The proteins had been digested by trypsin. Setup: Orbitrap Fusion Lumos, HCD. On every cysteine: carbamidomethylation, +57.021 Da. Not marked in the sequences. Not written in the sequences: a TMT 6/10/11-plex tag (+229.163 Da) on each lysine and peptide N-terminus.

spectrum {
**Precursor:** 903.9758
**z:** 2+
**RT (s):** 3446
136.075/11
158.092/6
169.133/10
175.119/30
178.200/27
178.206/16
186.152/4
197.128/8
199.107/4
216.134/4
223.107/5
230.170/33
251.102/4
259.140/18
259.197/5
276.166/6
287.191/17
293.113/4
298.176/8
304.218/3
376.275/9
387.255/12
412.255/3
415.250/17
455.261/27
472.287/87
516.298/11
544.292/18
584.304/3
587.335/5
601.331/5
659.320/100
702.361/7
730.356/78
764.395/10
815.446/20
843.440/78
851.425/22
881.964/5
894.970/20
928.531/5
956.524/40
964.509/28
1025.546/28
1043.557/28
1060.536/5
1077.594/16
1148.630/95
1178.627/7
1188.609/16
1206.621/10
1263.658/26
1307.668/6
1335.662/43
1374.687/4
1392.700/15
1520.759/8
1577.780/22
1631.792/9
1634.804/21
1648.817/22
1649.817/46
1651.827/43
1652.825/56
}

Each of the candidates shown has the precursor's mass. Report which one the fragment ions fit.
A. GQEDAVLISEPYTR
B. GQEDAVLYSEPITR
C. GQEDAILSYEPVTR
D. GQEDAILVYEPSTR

Which one? C, GQEDAILSYEPVTR. The b and y ions that match come to 12 for A, 12 for B, 22 for C and 16 for D.

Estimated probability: 99%
Peak assignments: 136.075 Y immonium | 158.092 y(1)-NH3 | 169.133 internal PV-CO | 175.119 y(1) | 197.128 internal PV | 223.107 internal SY-CO | 230.170 whole tag | 251.102 internal SY | 259.140 y(2)-NH3 | 259.197 a(1) | 276.166 y(2) | 287.191 b(1) | 293.113 internal YE | 298.176 internal PVT | 387.255 a(2) | 415.250 b(2) | 455.261 y(4)-NH3 | 472.287 y(4) | 516.298 a(3) | 544.292 b(3) | 584.304 y(5)-NH3 | 601.331 y(5) | 659.320 b(4) | 702.361 a(5) | 730.356 b(5) | 764.395 y(6) | 815.446 a(6) | 843.440 b(6) | 851.425 y(7) | 894.970 p-H2O++ | 928.531 a(7) | 956.524 b(7) | 964.509 y(8) | 1025.546 b(8)-H2O | 1043.557 b(8) | 1077.594 y(9) | 1148.630 y(10) | 1178.627 a(9) | 1188.609 b(9)-H2O | 1206.621 b(9) | 1263.658 y(11) | 1307.668 a(10) | 1335.662 b(10) | 1374.687 y(12)-H2O | 1392.700 y(12) | 1520.759 y(13)